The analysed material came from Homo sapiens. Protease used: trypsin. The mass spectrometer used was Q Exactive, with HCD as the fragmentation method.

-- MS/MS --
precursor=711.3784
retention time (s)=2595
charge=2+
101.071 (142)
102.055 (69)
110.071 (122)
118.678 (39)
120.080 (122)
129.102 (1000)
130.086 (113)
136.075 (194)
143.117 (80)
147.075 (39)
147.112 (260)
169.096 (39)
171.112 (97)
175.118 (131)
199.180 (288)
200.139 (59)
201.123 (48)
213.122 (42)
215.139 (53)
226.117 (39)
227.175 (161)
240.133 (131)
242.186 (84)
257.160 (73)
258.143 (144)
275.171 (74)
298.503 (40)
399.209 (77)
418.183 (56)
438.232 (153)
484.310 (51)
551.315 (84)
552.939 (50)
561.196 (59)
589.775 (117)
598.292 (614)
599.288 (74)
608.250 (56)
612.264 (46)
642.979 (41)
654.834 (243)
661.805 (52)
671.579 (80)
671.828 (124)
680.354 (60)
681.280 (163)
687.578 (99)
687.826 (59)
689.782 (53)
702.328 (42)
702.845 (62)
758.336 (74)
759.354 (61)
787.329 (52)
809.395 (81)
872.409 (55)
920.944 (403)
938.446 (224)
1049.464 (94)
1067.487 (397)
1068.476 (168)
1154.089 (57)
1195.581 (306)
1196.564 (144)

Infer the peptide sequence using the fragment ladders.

Precursor m/z 711.3784, charge 2+, neutral mass 1420.742 Da.

y ladder, read from the C-terminal end, beginning with water plus a proton (19.018):
y1 147.112: +128.094 = K
y2 275.171: +128.059 = Q
y3 438.232: +163.061 = Y
y4 551.315: +113.083 = L/I
y5 680.354: +129.039 = E
y6 809.395: +129.041 = a mass that would fit E
y7 938.446: +129.051 = E
y8 1067.487: +129.041 = E
y9 1195.581: +128.094 = K
MH+ minus the last y ion: 226.17 = a mass that would fit L/I + L/I

The b-ion series, read from the N-terminus, with a start of 1.007 (one proton):
b2 227.175: +226.168 = a mass that would fit L/I + L/I
b4 484.310: +257.135 = maybe A + W, or E + K, or R + T; order not shown

So far the sequence reads [226.168 Da]KEE[129.041 Da]ELYQK, with masses in place of the unread parts. Any L could be I.

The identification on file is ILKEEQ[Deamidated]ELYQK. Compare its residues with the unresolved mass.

The gap of 226.168 is IL, calculated 226.168.
The gap of 129.041 is Q[Deamidated], calculated 129.043.
Calculated mass 1420.745 Da; observed 1420.742 Da.

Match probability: 99%
Fragment ions: y1 +K (147.112) | y2 +Q (275.171) | y3 +Y (438.232) | y4 +L (551.315) | y5 +E (680.354) | y6 +Q[Deamidated] (809.395) | y7 +E (938.446) | y8 +E (1067.487) | y9 +K (1195.581) | y9(2+) (598.292) | y10(2+) +L (654.834) | b2 +IL (227.175) | b4 +KE (484.310) | y1-H2O (129.102) | y1-NH3 (130.086) | y2-H2O (257.160) | y2-NH3 (258.143) | y8-H2O (1049.464) | y9-NH3(2+) (589.775) | a2 (199.180) | int(LK) (242.186) | immonium Q (101.071) | immonium E (102.055) | immonium Y (136.075)